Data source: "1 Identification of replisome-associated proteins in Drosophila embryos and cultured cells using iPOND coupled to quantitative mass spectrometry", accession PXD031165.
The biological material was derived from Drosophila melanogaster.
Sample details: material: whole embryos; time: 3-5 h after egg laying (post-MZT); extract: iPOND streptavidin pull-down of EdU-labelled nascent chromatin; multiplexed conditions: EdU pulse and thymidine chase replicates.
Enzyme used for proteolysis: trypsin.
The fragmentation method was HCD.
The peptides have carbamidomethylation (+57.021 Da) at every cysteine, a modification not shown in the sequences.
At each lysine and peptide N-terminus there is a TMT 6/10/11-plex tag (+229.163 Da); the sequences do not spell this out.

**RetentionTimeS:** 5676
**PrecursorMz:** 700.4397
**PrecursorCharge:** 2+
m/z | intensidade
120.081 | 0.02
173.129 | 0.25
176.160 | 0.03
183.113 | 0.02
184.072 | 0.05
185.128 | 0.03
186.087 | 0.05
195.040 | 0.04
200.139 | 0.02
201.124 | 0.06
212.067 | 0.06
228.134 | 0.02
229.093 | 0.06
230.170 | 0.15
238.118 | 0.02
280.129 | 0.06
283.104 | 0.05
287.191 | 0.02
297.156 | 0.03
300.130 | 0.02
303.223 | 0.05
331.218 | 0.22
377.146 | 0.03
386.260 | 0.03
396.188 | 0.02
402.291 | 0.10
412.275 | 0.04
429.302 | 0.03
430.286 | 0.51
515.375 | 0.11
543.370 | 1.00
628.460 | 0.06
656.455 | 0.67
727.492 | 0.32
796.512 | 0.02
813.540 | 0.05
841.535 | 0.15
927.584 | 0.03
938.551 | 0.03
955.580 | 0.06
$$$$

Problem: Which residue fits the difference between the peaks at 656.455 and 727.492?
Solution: Peak-to-peak difference 71.037; matches alanine (A), residue mass 71.037.

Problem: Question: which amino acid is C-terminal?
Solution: Leucine or isoleucine, symbol L/I.

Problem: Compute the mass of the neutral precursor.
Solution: Mass (neutral) 1398.865 Da, computed as (m/z − 1.00728) × 2.

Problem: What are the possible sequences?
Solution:
* TVLLANNISLL 99%

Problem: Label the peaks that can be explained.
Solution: 173.129 = int IS-28 | 183.113 = int IS-18 | 185.128 = int LA | 186.087 = int AN | 200.139 = int NI-28 | 201.124 = int IS | 228.134 = int NI | 229.093 = int NN | 230.170 = intact tag | 300.130 = int ANN | 303.223 = a1 | 331.218 = b1 | 402.291 = a2 | 412.275 = b2-18 | 430.286 = b2 | 515.375 = a3 | 543.370 = b3 | 628.460 = a4 | 656.455 = b4 | 727.492 = b5 | 813.540 = a6 | 841.535 = b6 | 927.584 = a7 | 938.551 = b7-17 | 955.580 = b7

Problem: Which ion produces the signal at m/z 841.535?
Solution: The identity of the m/z 841.535 peak is b6: the first 6 residues (TVLLAN), charge 1+.

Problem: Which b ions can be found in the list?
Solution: b1, b2, b3, b4, b5, b6 and b7.

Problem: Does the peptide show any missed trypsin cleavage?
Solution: Zero missed sites.